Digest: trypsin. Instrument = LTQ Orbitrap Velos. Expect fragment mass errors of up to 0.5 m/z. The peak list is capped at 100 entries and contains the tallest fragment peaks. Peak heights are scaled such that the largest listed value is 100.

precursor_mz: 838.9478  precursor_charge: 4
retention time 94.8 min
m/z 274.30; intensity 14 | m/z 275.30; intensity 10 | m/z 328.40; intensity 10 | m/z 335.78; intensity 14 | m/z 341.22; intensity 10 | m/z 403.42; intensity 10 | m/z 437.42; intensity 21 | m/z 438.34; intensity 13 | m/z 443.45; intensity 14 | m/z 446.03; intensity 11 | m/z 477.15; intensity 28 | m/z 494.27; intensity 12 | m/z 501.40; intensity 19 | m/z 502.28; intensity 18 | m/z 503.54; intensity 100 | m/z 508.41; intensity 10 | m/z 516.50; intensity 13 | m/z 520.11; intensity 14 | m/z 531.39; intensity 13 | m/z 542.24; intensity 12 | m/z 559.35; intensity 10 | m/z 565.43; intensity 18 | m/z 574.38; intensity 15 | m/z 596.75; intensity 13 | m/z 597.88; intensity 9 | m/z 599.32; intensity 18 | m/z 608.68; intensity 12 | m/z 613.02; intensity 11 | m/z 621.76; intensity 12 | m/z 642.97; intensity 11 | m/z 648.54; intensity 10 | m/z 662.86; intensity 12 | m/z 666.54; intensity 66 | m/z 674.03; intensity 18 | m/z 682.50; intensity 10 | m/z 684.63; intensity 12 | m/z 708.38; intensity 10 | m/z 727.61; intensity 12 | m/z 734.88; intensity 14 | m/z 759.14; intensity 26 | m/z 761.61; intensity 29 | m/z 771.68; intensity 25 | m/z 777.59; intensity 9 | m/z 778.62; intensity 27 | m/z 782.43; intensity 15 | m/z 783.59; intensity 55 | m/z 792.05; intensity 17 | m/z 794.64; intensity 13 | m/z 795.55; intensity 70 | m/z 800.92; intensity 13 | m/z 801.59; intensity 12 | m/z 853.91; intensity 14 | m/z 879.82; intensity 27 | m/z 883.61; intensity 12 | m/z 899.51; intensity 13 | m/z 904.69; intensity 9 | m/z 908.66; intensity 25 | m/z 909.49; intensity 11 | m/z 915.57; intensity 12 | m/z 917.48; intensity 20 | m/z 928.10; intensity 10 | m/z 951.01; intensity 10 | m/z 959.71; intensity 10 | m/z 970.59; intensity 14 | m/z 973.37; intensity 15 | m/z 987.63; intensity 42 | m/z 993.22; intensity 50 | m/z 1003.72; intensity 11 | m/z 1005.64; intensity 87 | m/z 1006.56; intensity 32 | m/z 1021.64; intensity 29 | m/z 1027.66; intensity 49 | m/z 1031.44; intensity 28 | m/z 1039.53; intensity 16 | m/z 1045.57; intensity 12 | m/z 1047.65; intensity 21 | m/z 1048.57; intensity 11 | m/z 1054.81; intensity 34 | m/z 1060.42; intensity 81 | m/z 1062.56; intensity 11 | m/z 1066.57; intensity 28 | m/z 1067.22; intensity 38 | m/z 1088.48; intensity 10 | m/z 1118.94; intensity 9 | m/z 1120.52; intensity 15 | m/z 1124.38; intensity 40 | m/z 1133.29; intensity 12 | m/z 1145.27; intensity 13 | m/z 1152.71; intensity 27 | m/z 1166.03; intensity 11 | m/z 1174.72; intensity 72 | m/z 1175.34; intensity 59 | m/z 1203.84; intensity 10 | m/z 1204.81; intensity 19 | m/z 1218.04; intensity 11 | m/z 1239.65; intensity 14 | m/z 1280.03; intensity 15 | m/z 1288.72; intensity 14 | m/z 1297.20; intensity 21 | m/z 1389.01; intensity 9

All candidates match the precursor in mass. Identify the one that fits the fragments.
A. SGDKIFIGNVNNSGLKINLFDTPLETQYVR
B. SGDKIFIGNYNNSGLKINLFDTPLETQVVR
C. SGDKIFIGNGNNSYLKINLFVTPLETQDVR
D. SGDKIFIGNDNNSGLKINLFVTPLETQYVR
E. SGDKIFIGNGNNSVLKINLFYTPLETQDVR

A: SGDKIFIGNVNNSGLKINLFDTPLETQYVR. b and y ions matched: 32 for A, 9 for B, 9 for C, 22 for D and 16 for E.

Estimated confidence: almost certain
Fragment ions: 274.30 is y2; 437.42 is y3; 565.43 is y4; 666.54 is y5; 795.55 is y6; 908.66 is y7; 1005.64 is y8; 503.54 is y8++; 1047.65 is y18++; 501.40 is b5; 761.61 is b7; 516.50 is b10++; 674.03 is b13++; 759.14 is b15++; 879.82 is b17++; 993.22 is b19++; 1124.38 is b21++; 1174.72 is b22++; 783.59 is b22+++; 1280.03 is b24++; 1027.66 is b28+++; 1060.42 is b29+++; 987.63 is y8-H2O; 801.59 is b8-NH3; 915.57 is b9-NH3; 648.54 is b6 or y5-H2O; 909.49 is y7 13C; 1006.56 is y8 13C